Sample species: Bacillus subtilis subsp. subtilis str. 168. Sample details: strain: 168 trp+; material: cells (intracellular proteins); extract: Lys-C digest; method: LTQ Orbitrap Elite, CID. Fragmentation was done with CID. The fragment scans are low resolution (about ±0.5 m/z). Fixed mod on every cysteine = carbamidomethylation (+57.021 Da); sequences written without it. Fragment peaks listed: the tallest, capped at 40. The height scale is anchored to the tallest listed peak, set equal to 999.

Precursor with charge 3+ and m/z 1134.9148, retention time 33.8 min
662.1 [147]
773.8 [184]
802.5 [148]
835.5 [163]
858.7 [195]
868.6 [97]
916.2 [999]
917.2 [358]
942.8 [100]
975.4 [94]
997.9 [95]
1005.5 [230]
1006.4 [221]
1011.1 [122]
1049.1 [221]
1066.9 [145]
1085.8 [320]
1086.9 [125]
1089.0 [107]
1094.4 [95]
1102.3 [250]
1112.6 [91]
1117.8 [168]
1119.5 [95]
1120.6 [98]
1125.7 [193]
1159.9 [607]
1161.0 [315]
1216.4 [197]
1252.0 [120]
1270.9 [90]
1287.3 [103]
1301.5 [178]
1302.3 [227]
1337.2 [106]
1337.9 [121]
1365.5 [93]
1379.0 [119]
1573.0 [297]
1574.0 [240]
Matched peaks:
ion	m/z
b(22)(3+)	773.8
y(8)	802.5
b(16)(2+)	858.7
b(17)(2+)	916.2
b(20)(2+)	1066.9
y(11)	1085.8
y(11)+i	1086.9
b(21)(2+)	1102.3
b(22)(2+)	1159.9
b(23)(2+)	1216.4
b(24)(2+)	1252.0
b(25)(2+)	1301.5
y(16)	1573.0
y(16)+i	1574.0
Sequences that fit:
- RAGYTAVISHRSGETEDSTIADIAVATNAGQIK, high
Molecular formula: C143H236N44O52
Theoretical neutral mass: 3401.7175 Da
Mass error: +1.5 ppm
Bond coverage: 8 of 32
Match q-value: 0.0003
Organism: Bacillus subtilis